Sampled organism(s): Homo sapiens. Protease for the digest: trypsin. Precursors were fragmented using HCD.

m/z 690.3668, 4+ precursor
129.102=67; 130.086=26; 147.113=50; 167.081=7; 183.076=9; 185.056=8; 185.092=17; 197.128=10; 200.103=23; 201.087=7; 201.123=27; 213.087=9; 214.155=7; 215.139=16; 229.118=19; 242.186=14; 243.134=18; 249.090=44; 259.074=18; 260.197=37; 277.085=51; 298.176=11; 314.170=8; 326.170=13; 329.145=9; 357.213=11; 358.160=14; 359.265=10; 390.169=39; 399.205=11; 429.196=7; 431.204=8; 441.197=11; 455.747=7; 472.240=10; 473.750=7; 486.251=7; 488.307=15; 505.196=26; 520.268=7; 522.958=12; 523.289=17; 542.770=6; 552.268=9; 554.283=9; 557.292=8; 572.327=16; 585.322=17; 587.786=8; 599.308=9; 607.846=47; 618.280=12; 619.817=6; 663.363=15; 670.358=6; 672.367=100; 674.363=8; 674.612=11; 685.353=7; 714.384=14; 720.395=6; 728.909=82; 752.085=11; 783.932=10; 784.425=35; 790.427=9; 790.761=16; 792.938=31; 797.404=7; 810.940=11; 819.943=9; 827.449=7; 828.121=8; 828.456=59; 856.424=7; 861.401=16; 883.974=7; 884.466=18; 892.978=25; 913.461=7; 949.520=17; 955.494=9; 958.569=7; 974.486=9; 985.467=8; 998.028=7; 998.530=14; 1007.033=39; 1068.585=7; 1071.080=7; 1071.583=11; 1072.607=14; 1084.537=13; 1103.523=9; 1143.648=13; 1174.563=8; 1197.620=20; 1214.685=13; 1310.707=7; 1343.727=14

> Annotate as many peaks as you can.
129.102: y1-18, 130.086: y1-17, 147.113: y1, 183.076: EA-18 internal, 200.103: AQ internal, 201.087: EA internal, 201.123: ID-28 internal, 213.087: b2-64, 215.139: EI-28 internal, 229.118: ID internal, 242.186: y2-18, 243.134: EI internal, 249.090: a2, 259.074: b2-18, 260.197: y2, 277.085: b2, 314.170: LEA internal, 326.170: b3-64, 329.145: EAQ internal, 357.213: DLK internal, 358.160: EID internal, 359.265: y3, 390.169: b3, 429.196: DLEA internal, 431.204: b7^2, 441.197: b4-64, 472.240: DLKD internal, 488.307: y4, 505.196: b4, 552.268: b9^2, 554.283: b5-64, 572.327: y10^2, 585.322: y5-18, 587.786: b10^2, 607.846: y11^2, 618.280: b5, 663.363: y12-18^2, 672.367: y12^2, 674.363: prec-64^4, 674.612: prec-64^4+i, 714.384: y19^3, 720.395: y13-17^2, 728.909: y13^2, 752.085: y20^3, 783.932: y14-18^2, 784.425: y14-17^2, 790.427: y21^3, 790.761: y21^3+i, 792.938: y14^2, 797.404: b7-64, 819.943: y15-17^2, 828.121: y22^3, 828.456: y15^2, 861.401: b7, 883.974: y16-18^2, 884.466: y16-17^2, 892.978: y16^2, 949.520: y17^2, 958.569: y8, 974.486: b8, 998.028: y18-18^2, 998.530: y18-18^2+i, 1007.033: y18^2, 1071.080: y19^2, 1071.583: y19^2+i, 1072.607: y9, 1103.523: b9, 1143.648: y10, 1174.563: b10, 1214.685: y11, 1343.727: y12

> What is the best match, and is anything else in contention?
1) M[+15.9949]EIDLKDLEAQIEAANKARDEVIK (0.90)

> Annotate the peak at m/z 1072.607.
m/z 1072.607 is due to y9, that is, the last 9 residues (NKARDEVIK), charge 1+.

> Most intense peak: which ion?
For m/z 672.367, the assignment is y12^2: the last 12 residues (EAANKARDEVIK), charge 2+.

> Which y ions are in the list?
y1, y2, y3, y4, y8, y9, y10, y11, y12, y13, y14, y15, y16, y17, y18, y19, y20, y21 and y22.

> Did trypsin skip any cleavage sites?
The number of missed sites is 3: after K6, K17 and R19.